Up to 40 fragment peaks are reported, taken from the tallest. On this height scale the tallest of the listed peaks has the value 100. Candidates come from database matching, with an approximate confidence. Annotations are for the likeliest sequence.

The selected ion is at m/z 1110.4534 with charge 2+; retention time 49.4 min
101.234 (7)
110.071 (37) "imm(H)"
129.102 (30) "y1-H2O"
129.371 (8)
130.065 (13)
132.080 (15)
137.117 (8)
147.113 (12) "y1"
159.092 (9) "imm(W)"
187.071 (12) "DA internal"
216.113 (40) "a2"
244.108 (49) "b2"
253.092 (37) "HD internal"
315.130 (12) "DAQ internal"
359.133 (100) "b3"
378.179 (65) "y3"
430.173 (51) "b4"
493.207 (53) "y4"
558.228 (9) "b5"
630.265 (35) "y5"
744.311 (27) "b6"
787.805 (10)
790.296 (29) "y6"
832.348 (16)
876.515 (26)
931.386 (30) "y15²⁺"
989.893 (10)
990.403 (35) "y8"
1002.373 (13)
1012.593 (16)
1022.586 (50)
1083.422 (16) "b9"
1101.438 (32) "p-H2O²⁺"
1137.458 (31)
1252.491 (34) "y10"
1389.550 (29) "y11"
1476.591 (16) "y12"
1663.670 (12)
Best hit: GWDAQWSHDFSLC[+57.0215]HDC[+57.0215]AK
Probability correct: 0.99
Modified residues: carbamidomethylation on C13 and carbamidomethylation on C16
Monoisotopic mass: 2218.8949 Da
Precursor mass error: -1.2 ppm
Intensity explained: 77%
From protein: Histone-lysine N-methyltransferase 2A (KMT2A, Q03164)
Organism: Homo sapiens

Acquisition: The sample was obtained from Homo sapiens. The study seeks nuclear proteins that bind specifically to nucleosomes carrying H2A lysine 119 monoubiquitination. Immobilised unmodified H2A or H2AK119ub1 mononucleosomes were incubated with SILAC light or heavy 293T nuclear extracts, and the pull-downs were combined and analysed in forward and label-swapped reverse experiments, each in duplicate. Experimental condition: strain: HEK293T; material: nuclear extract pull-down; extract: mononucleosome pull-down, in-gel digest; bait: H2AK119ub1 mononucleosome and unmodified H2A mononucleosome mixed. Digestion was done with trypsin. The instrument was Q Exactive, and the fragmentation method was HCD.